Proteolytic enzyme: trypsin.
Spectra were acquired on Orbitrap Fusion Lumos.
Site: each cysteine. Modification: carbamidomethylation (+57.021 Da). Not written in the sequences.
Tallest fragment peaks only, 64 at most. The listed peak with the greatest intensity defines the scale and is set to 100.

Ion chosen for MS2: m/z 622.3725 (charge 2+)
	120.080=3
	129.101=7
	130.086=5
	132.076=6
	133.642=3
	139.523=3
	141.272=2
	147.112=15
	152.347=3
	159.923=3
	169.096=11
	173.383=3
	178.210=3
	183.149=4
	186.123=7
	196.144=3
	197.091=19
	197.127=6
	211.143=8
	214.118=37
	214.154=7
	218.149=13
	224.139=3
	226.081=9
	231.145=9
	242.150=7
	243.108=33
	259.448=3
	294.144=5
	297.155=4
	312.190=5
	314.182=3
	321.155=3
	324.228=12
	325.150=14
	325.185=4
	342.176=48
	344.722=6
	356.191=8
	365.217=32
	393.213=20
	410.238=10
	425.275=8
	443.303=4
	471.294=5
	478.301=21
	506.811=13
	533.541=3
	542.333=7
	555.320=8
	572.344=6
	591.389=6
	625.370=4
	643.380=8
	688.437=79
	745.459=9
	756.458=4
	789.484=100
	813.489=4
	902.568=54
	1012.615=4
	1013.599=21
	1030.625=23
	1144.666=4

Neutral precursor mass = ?
Take the m/z, subtract 1.00728, multiply what remains by 2, and you get 1242.730 Da.

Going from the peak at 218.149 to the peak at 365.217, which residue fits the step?
Spacing 147.068 -> phenylalanine (F), residue mass 147.068.

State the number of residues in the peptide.
Residues: 11.

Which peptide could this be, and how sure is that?
VNQITPLLFAK, 0.99

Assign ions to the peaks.
120.08 -> imm(F), 129.10 -> y1-H2O+, 130.09 -> y1-NH3+, 147.11 -> y1+, 183.15 -> internal-PL-CO, 186.12 -> a2+, 197.09 -> b2-NH3+, 211.14 -> internal-PL, 214.12 -> b2+, 214.15 -> internal-QI-CO, 218.15 -> y2+, 242.15 -> internal-QI, 243.11 -> internal-NQ, 312.19 -> internal-ITP, 314.18 -> a3+, 324.23 -> internal-PLL, 325.15 -> b3-NH3+, 342.18 -> b3+, 344.72 -> y6++, 356.19 -> internal-NQI, 365.22 -> y3+, 425.28 -> internal-ITPL, 471.29 -> internal-PLLF, 478.30 -> y4+, 506.81 -> y9-H2O++, 542.33 -> internal-PLLFA, 591.39 -> y5+, 688.44 -> y6+, 789.48 -> y7+, 902.57 -> y8+, 1012.62 -> y9-H2O+, 1013.60 -> y9-NH3+, 1030.63 -> y9+, 1144.67 -> y10+

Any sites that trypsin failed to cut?
Zero.

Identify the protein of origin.
Endonuclease III (nth, A5FH51), residues 48 to 58.